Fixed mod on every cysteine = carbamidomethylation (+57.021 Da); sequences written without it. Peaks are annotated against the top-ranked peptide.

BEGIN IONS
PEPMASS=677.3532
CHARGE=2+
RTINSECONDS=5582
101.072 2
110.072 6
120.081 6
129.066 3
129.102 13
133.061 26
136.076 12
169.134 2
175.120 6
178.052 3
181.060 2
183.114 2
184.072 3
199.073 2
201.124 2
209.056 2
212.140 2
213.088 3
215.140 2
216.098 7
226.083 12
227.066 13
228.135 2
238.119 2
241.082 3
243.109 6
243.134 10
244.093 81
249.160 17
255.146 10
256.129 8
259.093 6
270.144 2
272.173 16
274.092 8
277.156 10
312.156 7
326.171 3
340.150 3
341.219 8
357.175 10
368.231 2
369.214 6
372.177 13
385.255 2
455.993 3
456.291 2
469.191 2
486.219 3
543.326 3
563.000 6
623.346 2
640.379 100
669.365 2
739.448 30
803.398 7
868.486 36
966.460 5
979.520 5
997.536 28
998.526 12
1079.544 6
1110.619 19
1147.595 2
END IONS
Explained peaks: 101.072 a1; 110.072 imm. H; 129.102 y1-H2O; 228.135 b2; 340.150 b3-NH3; 357.175 b3; 372.177 internal EEL; 469.191 b4-NH3; 486.219 b4; 739.448 y6; 868.486 y7; 966.460 b8; 979.520 y8-H2O; 997.536 y8; 1079.544 b9
Call: QVEEELTHLQK (firm)
Monoisotopic mass: 1352.6936 Da | Precursor error: -1.3 ppm | Backbone bonds with an ion: 6 of 10 | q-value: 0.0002 | Protein: Isoform 2 of Tropomyosin alpha-4 chain (TPM4, P67936-2) | Organism: Homo sapiens | Observed mass: 1352.692 Da | Residues whose order the peaks leave open: Q1-V2, L6-H8, Q10-K11

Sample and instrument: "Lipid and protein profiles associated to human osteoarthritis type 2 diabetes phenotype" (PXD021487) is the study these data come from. The origin of the sample is Homo sapiens. Recorded for this sample: material: cartilage; clinical group: osteoarthritis. Cleaved with trypsin. Instrument used: Q Exactive. Fragmentation used: HCD.